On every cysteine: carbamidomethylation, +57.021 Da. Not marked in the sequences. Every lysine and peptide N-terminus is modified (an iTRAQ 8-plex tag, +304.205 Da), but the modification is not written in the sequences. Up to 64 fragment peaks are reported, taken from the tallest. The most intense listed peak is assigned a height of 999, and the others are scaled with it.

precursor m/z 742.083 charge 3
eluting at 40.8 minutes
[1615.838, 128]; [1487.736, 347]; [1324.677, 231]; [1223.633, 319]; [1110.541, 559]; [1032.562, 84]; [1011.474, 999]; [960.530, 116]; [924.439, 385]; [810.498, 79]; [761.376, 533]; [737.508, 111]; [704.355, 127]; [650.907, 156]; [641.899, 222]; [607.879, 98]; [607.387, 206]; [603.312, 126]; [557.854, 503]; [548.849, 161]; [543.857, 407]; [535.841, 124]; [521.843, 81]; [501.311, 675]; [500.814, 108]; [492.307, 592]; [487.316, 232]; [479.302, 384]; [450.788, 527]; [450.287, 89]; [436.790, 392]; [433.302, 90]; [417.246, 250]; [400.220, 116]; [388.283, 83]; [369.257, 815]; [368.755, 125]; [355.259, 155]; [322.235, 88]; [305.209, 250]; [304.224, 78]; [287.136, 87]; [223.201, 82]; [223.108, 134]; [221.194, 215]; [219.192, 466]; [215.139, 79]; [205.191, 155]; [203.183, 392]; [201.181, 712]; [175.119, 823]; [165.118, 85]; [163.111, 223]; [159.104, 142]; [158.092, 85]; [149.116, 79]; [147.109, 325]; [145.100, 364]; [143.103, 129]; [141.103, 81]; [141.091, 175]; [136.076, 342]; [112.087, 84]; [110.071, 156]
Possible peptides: {"KYTLVSYGTGELER": "high"}
PTMs: only the fixed ones
Molecular formula: C86[13C]14H162N24[15N]2O30
Matched intensity: 57%
Backbone bonds with an ion: 11 of 13
Source protein: Synaptopodin-2 (SYNPO2, A0A452FLZ7)
Residues: 402-415
Protein's organism: Capra hircus
Neutral mass: 2223.227 Da
Residues the ladder does not order: G10-E11, L12-E13
Fragment matches: 175.119 is y1, 417.246 is y3, 603.312 is y5, 704.355 is y6, 761.376 is y7, 924.439 is y8, 1011.474 is y9, 1110.541 is y10, 1223.633 is y11, 1324.677 is y12, 1487.736 is y13, 737.508 is b1, 369.257 is b1++, 450.788 is b2++, 501.311 is b3++, 557.854 is b4++, 607.387 is b5++, 650.907 is b6++, 158.092 is y1-NH3, 287.136 is y2-NH3, 400.220 is y3-NH3, 492.307 is b3-H2O++, 548.849 is b4-H2O++, 641.899 is b6-H2O++, 215.139 is int TL, 112.087 is Imm-R-NH3, 136.076 is Imm-Y

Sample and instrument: Species of origin: Capra hircus. Conditions of this sample: strain: Anhui white goat; material: ovary; itraq mix: prepubertal and pubertal ovaries. The digestion used trypsin. MS/MS acquired on Q Exactive HF.